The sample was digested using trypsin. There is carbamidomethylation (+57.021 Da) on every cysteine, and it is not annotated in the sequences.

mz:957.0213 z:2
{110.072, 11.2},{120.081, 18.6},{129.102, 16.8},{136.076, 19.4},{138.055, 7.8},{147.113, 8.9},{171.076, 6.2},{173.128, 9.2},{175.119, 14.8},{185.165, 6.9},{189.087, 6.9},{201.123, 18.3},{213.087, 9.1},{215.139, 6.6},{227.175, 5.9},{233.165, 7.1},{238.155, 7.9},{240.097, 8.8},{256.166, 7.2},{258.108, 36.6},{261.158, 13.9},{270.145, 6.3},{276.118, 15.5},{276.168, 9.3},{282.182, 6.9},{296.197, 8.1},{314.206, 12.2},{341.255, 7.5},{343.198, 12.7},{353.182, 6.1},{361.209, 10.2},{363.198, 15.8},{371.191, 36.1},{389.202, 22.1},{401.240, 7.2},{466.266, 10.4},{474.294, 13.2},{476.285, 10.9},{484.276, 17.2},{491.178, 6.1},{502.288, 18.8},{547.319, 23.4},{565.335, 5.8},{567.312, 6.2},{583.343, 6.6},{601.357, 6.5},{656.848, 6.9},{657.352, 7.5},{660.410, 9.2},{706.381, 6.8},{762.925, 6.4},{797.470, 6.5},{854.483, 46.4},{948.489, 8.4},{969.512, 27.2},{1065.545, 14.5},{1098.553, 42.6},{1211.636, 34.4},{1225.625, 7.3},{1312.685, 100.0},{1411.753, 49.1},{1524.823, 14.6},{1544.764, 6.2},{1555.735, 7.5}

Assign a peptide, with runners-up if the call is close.
TSSLLVTLEDGHIALSTR (0.99)

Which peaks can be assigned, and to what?
  175.119 y1
  276.168 y2
  363.198 y3
  476.285 y4
  547.319 y5
  660.410 y6
  797.470 y7
  854.483 y8
  969.512 y9
  1098.553 y10
  1211.636 y11
  1312.685 y12
  656.848 y12++
  1411.753 y13
  706.381 y13++
  1524.823 y14
  762.925 y14++
  189.087 b2
  276.118 b3
  389.202 b4
  502.288 b5
  601.357 b6
  171.076 b2-H2O
  258.108 b3-H2O
  371.191 b4-H2O
  484.276 b5-H2O
  583.343 b6-H2O
  361.209 a4
  474.294 a5
  173.128 SL-CO internal
  201.123 SL internal
  215.139 TL internal
  227.175 LL internal
  296.197 SLL-H2O internal
  314.206 SLL internal
  401.240 SSLL internal
  110.072 imm H
  657.352 y12++ isotope

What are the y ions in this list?
y1, y2, y3, y4, y5, y6, y7, y8, y9, y10, y11, y12, y13 and y14.